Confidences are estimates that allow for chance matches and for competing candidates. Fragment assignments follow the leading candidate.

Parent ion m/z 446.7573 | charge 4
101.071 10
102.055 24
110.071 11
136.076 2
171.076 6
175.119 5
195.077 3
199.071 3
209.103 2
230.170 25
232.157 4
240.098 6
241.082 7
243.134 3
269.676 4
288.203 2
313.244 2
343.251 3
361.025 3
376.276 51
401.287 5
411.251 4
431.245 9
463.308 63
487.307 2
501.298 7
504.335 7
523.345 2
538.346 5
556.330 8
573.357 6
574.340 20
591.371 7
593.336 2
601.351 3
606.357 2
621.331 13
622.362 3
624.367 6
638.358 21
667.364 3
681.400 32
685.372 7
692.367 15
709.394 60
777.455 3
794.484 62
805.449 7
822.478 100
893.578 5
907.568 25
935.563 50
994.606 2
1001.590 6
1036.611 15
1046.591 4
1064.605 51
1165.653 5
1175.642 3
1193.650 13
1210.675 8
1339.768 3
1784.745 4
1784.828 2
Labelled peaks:
376.276  y1+
463.308  y2+
232.157  y2++
591.371  y3+
501.298  b2+
638.358  b3+
709.394  b4+
822.478  b5+
935.563  b6+
1064.605  b7+
1193.650  b8+
573.357  y3-H2O+
574.340  y3-NH3+
621.331  b3-NH3+
692.367  b4-NH3+
805.449  b5-NH3+
1046.591  b7-H2O+
1175.642  b8-H2O+
681.400  a4+
794.484  a5+
907.568  a6+
1036.611  a7+
1165.653  a8+
209.103  internal-HA
243.134  internal-LE
101.071  imm. Q
102.055  imm. E
110.071  imm. H
230.170  whole tag
Peptide matches: {"[TMT6plex]-RDHALLEEQSK[TMT6plex]": 0.99}
Mods: a TMT 6/10/11-plex tag on the N-terminus and a TMT 6/10/11-plex tag on K11
Molecular formula: C71[13C]8H132N20[15N]2O24
Error: +0.4 ppm
Intensity explained: 83%
Protein: Alpha-actinin-4 (ACTN4, O43707)
Position in protein: 633-643
Order not shown by the fragments: R1-D2

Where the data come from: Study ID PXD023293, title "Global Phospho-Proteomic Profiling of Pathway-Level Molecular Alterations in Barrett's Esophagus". Sample species: Homo sapiens. Sample conditions: material: esophageal biopsy; multiplexed: Barrett's esophagus, paired adjacent normal and non-Barrett's control biopsies. Protease used: trypsin. Note that the instrument was Q Exactive HF-X. Peaks come from MaxQuant's processed lists, in which most multiply charged fragments are given as 1+.